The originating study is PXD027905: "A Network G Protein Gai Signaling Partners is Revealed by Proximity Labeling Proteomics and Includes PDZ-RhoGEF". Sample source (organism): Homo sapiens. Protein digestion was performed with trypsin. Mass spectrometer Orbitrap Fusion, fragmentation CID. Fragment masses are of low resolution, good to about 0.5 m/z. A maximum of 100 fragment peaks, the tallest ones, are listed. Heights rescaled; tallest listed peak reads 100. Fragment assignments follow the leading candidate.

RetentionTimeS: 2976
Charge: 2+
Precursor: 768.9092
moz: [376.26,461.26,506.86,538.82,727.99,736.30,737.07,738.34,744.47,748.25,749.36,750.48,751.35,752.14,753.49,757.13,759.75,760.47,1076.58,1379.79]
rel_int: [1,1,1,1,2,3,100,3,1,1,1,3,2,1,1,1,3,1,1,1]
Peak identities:
b3 +(+229.16)-SSG 461.26
precursor-H2O++ 759.75
Possible peptides:
* (+229.16)-SSGPPGM(+15.99)SSQK(+229.16), probability 0.60
* something else, probability 0.40